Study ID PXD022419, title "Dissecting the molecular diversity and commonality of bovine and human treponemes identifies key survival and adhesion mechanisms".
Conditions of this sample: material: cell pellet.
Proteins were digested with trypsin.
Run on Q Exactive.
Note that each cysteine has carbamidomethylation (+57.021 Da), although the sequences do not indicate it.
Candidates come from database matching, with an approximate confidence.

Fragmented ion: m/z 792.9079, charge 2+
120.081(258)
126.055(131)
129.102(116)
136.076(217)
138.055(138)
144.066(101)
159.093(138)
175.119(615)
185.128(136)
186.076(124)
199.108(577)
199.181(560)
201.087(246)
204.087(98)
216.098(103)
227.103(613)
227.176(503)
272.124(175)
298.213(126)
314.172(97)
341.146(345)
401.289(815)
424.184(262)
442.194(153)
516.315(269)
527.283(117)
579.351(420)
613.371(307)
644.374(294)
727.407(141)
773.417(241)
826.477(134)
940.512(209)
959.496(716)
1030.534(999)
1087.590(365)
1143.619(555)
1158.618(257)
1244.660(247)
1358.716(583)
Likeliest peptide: PENTLAWENLLER [0.99]
Molecular formula: C70H109N19O23 | Matched intensity: 61% | Bonds covered: 8 of 12 | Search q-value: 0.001 | Protein match: Methionine--tRNA ligase (metG, A0AA87NRE7) | Residues: 537-549 | Measured neutral mass: 1583.801 Da | Residues whose order the peaks leave open: P1-E2, N9-E12
Labelled peaks: imm(W) at 159.093 | y1+ at 175.119 | internal-LA at 185.128 | a2+ at 199.108 | internal-LL-CO at 199.181 | internal-NT at 216.098 | b2+ at 227.103 | internal-LL at 227.176 | b3+ at 341.146 | b4-H2O+ at 424.184 | b4+ at 442.194 | y5+ at 644.374 | y6+ at 773.417 | y7+ at 959.496 | y8+ at 1030.534 | y9+ at 1143.619 | y10+ at 1244.660 | y11+ at 1358.716